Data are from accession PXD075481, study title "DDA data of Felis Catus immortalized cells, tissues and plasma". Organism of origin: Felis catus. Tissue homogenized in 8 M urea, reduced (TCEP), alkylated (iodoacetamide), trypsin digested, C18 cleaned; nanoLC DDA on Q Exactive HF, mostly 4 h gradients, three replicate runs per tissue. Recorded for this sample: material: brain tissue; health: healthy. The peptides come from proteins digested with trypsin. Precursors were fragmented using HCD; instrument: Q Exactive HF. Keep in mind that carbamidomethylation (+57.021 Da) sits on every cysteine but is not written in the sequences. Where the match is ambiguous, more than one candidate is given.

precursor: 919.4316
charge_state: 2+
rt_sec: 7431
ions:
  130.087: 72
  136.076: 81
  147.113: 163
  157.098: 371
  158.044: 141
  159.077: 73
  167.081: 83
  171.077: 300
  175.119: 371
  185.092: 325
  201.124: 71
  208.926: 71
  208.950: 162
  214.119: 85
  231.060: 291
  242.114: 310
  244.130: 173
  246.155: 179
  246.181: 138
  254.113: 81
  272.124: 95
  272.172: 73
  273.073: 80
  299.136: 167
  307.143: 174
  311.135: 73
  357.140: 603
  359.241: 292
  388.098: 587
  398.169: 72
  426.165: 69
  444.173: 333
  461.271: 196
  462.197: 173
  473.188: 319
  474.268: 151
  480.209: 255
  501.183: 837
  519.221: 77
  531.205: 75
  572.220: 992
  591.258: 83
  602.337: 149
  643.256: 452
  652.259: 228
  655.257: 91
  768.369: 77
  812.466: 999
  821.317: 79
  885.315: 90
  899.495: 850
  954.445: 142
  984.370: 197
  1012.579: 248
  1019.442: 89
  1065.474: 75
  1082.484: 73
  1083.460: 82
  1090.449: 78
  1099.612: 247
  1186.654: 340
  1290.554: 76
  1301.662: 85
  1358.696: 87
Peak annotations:
175.119,y1
246.155,y2
359.241,y3
474.268,y4
812.466,y7
899.495,y8
1012.579,y9
1099.612,y10
1186.654,y11
1301.662,y12
1358.696,y13
480.209,b5
652.259,b7
462.197,b5-H2O
519.221,b6-H2O
242.114,PSG internal
254.113,SPS-H2O internal
272.124,SPS internal
357.140,PSGD internal
444.173,PSGDS internal
531.205,PSGDSS internal
Rank 1: [Gln->pyro-Glu]-QPSPSGDSSLSPLQDLAR, fairly confident, 90%
PTMs: cyclisation to pyroglutamate on the N-terminus
Molecular formula: C77H124N22O30
Theoretical neutral mass: 1836.8854 Da
Share of listed intensity explained: 43%
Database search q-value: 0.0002
Protein match: Protein phosphatase 1 regulatory subunit 14 (PPP1R14A, A0ABI7X2V1)
Location: 126-143
Taxon: Felis catus
Observed mass: 1836.849 Da